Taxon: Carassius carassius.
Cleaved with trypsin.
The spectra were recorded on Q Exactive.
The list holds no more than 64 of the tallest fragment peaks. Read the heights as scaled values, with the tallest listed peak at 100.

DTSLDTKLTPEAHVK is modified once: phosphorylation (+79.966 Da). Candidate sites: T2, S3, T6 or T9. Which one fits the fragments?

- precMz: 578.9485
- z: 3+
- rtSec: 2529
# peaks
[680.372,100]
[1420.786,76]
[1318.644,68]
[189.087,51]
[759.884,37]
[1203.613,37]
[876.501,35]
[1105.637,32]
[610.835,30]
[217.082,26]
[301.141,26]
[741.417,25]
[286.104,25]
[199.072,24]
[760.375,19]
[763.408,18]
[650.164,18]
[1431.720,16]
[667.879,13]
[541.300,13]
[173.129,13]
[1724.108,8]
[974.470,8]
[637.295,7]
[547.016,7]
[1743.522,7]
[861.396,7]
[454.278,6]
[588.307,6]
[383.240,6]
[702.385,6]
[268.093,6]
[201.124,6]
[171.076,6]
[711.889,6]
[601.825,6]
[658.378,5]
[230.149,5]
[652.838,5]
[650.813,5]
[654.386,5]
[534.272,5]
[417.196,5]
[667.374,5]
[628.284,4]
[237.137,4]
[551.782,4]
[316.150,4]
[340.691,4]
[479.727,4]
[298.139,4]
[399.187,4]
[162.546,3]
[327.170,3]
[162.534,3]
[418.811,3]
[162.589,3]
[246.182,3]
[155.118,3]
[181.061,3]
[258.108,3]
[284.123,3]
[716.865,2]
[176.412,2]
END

What is seen for y9++ at 551.782, y7 at 861.396 and y8 at 974.470 fits T9 and does not fit T6. ion(s): y10 at 1203.613, y11 at 1318.644 and y12 at 1431.720 | fits: T9 | does not fit: S3. For y13++ at 759.884, y10 at 1203.613 and y11 at 1318.644, T9 gives a match and placement on T2 gives none. So it is T9: DTSLDTKLT[+79.9663]PEAHVK.

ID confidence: firm, 99%
Matched peaks:
- SL-CO internal, 173.129
- a2, 189.087
- b2-H2O, 199.072
- SL internal, 201.124
- b2, 217.082
- TK internal, 230.149
- HV internal, 237.137
- y2, 246.182
- b3-H2O, 286.104
- PEA internal, 298.139
- SLD internal, 316.150
- y6++, 340.691
- y3, 383.240
- b4-H2O, 399.187
- b4, 417.196
- y4, 454.278
- y9++, 551.782
- y11-H3PO4++, 610.835
- y11-H2O++, 650.813
- y12-H3PO4++, 667.374
- y6, 680.372
- y13++, 759.884
- y7-H3PO4, 763.408
- y7, 861.396
- y8-H3PO4, 876.501
- y8, 974.470
- y10-H3PO4, 1105.637
- y10, 1203.613
- y11, 1318.644
- y13-H3PO4, 1420.786
- y12, 1431.720